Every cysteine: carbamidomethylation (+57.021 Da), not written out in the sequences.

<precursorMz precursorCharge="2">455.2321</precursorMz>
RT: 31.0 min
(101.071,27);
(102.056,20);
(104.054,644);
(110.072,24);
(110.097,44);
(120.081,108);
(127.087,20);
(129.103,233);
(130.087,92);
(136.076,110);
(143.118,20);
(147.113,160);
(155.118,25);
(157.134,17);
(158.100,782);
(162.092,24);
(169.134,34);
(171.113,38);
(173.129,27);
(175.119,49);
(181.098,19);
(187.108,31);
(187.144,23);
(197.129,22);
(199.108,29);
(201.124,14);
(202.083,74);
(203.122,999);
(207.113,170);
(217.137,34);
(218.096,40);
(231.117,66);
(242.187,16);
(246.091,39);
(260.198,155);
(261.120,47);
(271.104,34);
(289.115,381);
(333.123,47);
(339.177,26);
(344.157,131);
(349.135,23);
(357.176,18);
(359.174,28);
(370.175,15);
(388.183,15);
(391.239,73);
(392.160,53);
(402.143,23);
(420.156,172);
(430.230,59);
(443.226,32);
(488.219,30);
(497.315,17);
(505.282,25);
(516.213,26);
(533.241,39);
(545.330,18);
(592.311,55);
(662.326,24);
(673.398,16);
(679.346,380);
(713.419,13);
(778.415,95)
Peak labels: 104.05 M immonium, 129.10 y1-H2O+, 130.09 y1-NH3+, 147.11 y1+, 187.11 internal VS, 202.08 internal SN, 203.12 a2+, 218.10 internal NM-CO, 231.12 b2+, 242.19 y2-H2O+, 246.09 internal NM, 260.20 y2+, 271.10 internal SSN-H2O, 289.12 internal SSN, 333.12 internal SNM, 359.17 internal NML, 388.18 internal VSSN, 391.24 y3+, 420.16 internal SSNM, 505.28 y4+, 592.31 y5+, 662.33 y6-NH3+, 679.35 y6+, 778.42 y7+
Match: MVSSNMLK (0.99)
Mods: none
Mass error: +4.1 ppm
Matched intensity: 63%
Bonds covered: 7 of 7
From protein: Simple sugar transport system permease (HMPREF9195_00033, A0AA87NSP3)

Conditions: Conditions of this sample: organism: Treponema sp. T19; material: cell pellet. The sample was digested using trypsin. Analysis was carried out on Q Exactive.